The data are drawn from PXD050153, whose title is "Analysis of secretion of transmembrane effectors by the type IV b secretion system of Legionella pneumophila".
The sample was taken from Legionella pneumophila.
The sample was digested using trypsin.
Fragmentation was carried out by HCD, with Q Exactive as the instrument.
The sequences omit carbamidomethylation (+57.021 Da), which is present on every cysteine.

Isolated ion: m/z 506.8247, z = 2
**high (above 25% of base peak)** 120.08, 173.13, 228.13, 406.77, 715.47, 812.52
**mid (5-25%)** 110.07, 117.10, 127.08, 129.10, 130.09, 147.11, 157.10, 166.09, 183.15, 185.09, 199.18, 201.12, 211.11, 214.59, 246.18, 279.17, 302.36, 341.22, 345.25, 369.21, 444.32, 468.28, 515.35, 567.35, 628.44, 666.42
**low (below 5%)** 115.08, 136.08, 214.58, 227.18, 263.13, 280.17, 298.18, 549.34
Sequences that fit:
  SLPSLAVVVK - 0.99
Elemental formula: C47H85N11O13; Calculated mass: 1011.6328 Da; Mass error: +2.0 ppm; Share of listed intensity explained: 65%; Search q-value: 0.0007; Precursor neutral mass: 1011.635 Da; Order not fixed by the main ion series: S1-L2
Peak identities:
ion	m/z
y1	147.11
y2	246.18
y3	345.25
y4	444.32
y5	515.35
y6	628.44
y7	715.47
y8	812.52
y8²⁺	406.77
b2	201.12
b3	298.18
y1-H2O	129.10
y1-NH3	130.09
b3-H2O	280.17
a2	173.13
internal PS-CO	157.10
internal PS	185.09
internal PSLA	369.21
internal PSLAV	468.28
internal PSLAVV	567.35